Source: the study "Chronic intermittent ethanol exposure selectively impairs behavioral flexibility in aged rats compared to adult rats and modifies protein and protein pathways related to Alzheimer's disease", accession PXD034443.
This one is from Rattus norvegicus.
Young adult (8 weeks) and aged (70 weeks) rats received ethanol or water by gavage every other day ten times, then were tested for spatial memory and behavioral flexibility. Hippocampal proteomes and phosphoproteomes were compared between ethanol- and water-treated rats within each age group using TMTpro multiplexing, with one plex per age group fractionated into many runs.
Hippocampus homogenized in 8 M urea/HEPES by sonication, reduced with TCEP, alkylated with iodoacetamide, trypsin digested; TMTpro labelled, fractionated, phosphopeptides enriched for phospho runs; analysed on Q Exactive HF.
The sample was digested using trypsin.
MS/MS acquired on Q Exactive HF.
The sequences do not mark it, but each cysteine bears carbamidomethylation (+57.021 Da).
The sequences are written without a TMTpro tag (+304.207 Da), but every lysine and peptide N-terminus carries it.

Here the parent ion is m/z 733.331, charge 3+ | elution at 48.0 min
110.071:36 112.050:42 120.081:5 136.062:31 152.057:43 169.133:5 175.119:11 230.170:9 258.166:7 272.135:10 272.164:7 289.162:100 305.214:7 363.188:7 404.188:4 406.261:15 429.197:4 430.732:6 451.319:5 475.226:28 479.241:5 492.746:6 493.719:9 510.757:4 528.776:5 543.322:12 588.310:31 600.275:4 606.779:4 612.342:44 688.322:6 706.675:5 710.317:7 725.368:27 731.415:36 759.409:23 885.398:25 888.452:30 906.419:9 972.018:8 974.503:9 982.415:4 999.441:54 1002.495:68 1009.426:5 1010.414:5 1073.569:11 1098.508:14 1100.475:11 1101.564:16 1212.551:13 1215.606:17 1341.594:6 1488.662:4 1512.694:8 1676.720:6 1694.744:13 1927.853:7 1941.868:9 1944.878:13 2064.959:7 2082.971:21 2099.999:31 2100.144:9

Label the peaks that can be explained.
mz,ion
110.071,immonium H
120.081,immonium F
175.119,y1
272.135,y2-17
272.164,b2^2
289.162,y2
305.214,cleaved tag
363.188,y6^2
404.188,y3
406.261,b1
429.197,b4^2
475.226,y4
493.719,b5^2
543.322,b2
588.310,y5
600.275,b7^2
606.779,y10^2
612.342,b3-98
688.322,b9-98^2
710.317,b3
725.368,y6
759.409,b4-98
885.398,y7
888.452,b5-98
906.419,b13-98^2
982.415,y8-17
999.441,y8
1002.495,b6-98
1098.508,y9
1100.475,b6
1101.564,b7-98
1212.551,y10
1215.606,b8-98
1341.594,y11
1488.662,y12
1512.694,b10-98
1694.744,y14-98

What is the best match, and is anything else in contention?
#1 THS[+79.9663]FENVNCHLADNR 99%